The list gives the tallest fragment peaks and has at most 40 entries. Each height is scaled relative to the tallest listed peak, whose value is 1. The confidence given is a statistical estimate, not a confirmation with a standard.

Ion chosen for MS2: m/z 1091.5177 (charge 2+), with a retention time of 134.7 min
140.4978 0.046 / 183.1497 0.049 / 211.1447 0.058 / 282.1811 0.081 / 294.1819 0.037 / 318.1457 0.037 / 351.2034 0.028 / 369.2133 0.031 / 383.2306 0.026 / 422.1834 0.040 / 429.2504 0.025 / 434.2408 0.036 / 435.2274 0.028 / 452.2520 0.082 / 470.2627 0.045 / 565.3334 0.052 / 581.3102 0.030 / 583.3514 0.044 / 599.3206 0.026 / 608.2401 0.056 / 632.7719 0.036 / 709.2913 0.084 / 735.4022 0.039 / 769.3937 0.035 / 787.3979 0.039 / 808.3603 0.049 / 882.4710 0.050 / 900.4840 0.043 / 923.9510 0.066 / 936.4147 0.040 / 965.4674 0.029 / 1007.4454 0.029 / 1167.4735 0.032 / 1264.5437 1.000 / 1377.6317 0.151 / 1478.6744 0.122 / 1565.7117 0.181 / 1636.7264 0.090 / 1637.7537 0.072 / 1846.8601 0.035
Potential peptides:
#1 FSTPLASTLPC[Carbamidomethyl]AQVTGEC[Carbamidomethyl]SR, probability 99%
PTMs: carbamidomethylation on C11 and carbamidomethylation on C18; Chemical formula: C91H148N26O32S2; Calculated monoisotopic mass: 2181.0194 Da; Explained intensity: 80%; From protein: Pleckstrin homology and RhoGEF domain containing G1 (PLEKHG1, A0A8V0XPU3); Location: 1202-1221; Organism: Gallus gallus; Neutral mass: 2181.021 Da
Ion assignments: int. PL-28 183.1497; int. PL 211.1447; int. PLA 282.1811; b3-18 318.1457; int. PLAS 369.2133; int. TPLA 383.2306; y3 422.1834; int. PLAST 470.2627; b6-18 599.3206; y5 608.2401; y11^2 632.7719; y6 709.2913; b8-18 787.3979; y7 808.3603; b9-18 900.4840; y17^2 923.9510; y8 936.4147; y18-18^2 965.4674; y9 1007.4454; y10 1167.4735; y11 1264.5437; y12 1377.6317; y13 1478.6744; y14 1565.7117; y15 1636.7264; y17 1846.8601

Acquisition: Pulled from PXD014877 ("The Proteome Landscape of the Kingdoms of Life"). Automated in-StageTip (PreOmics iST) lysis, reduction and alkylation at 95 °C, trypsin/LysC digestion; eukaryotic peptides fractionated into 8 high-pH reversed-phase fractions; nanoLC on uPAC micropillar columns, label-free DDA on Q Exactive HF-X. Sample details: organism: Gallus gallus; fraction: high-pH fraction 7. The peptides come from proteins digested with trypsin. Fragmented using HCD.